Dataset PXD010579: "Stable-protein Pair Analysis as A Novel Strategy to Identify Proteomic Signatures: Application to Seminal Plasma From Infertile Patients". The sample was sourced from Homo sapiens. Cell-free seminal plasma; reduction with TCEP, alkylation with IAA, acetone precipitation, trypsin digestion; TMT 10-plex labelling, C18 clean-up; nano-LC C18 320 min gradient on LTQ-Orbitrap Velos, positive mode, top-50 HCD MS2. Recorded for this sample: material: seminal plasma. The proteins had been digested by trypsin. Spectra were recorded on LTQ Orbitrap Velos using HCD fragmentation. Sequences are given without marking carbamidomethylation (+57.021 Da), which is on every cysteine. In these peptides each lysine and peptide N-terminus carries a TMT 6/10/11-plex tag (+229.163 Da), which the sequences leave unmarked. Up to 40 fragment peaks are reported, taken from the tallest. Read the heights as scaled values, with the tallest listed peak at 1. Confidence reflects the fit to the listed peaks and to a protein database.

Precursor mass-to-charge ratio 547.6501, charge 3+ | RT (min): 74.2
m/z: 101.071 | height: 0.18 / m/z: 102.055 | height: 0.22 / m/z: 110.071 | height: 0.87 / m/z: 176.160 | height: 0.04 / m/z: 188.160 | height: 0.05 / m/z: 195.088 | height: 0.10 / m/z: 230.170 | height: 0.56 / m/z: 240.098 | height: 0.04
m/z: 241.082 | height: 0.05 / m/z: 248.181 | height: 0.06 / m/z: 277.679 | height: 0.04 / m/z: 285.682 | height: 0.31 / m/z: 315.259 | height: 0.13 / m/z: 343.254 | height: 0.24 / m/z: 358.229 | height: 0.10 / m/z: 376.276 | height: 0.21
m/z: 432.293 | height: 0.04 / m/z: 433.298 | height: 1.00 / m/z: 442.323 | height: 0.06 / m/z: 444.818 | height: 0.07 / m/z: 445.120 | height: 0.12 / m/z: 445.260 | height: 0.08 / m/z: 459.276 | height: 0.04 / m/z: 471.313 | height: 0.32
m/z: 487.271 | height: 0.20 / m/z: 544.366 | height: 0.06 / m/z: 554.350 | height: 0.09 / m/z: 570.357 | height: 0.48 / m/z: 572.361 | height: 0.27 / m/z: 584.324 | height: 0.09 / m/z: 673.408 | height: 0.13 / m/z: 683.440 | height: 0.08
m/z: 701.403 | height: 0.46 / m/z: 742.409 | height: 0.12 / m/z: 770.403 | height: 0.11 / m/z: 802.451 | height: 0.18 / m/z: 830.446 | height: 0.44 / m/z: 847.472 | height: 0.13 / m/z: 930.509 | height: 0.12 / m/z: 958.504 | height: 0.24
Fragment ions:
376.276 y1
433.298 y2
570.357 y3
285.682 y3^2
683.440 y4
343.254 b1
471.313 b2
572.361 b3
701.403 b4
830.446 b5
958.504 b6
554.350 b3-18
315.259 a1
544.366 a3
673.408 a4
802.451 a5
930.509 a6
195.088 internal HG
101.071 immonium Q
102.055 immonium E
110.071 immonium H
230.170 cleaved tag
Match: IQTEEQIHGK
Conf.: 99%
Calculated monoisotopic mass: 1639.9299 Da; Precursor error: -0.9 ppm; Explained intensity: 82%; Bonds covered: 9 of 9; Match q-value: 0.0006; Protein's organism: Homo sapiens; Order taken from the database: none